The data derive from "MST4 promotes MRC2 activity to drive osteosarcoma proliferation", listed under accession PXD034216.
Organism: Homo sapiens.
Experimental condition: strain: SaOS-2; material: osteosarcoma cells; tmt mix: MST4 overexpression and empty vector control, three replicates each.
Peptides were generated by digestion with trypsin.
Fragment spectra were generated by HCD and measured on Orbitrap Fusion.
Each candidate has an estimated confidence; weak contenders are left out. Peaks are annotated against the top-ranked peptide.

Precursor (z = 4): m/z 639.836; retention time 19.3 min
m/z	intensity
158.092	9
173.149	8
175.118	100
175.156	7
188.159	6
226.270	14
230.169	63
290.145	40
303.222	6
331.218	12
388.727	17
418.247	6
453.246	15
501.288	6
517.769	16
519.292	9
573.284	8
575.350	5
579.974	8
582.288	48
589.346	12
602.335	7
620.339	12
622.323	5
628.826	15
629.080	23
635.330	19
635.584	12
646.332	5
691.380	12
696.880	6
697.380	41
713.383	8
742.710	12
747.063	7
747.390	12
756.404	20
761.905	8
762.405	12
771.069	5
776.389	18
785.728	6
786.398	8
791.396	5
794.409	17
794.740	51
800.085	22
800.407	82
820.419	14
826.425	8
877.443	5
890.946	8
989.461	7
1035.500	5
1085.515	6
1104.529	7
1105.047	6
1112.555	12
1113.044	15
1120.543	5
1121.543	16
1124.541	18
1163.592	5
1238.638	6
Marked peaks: y1 +R = 175.118, y2 +D = 290.145, y4²⁺ +K(+229.16)E = 388.727, y5²⁺ +E = 453.246, y6²⁺ +E = 517.769, y7²⁺ +E = 582.288, y12³⁺ = 646.332, y15³⁺ +STT = 742.710, b1 +(+229.16)-T = 331.218, b2 +S = 418.247, b3 +T = 519.292, b4 +T = 620.339, b5 +A = 691.380, b6 +E = 820.419, b7²⁺ +K(+229.16) = 589.346, b9²⁺ +TD = 697.380, b10²⁺ +E = 761.905, b11²⁺ +E = 826.425, b12²⁺ +E = 890.946, b13³⁺ +K(+229.16) = 713.383, b14³⁺ +E = 756.404, b15³⁺ +D = 794.740, y1-NH3 = 158.092, y7-H2O²⁺ = 573.284, y15-NH3²⁺ = 1105.047, b3-H2O = 501.288, b4-H2O = 602.335, a1 = 303.222, precursor-H2O⁴⁺ = 635.330, precursor-NH3⁴⁺ = 635.584, intact tag = 230.169, b10²⁺ isotope = 762.405
Best candidate: (+229.16)-TSTTAEK(+229.16)TDEEEK(+229.16)EDR - 0.99
Calculated mass: 2555.3171 Da
Cleavages seen: 14 of 15
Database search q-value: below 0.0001
Protein: ATP-dependent RNA helicase DDX19A (DDX19A, Q9NUU7)
Position in protein: 40-55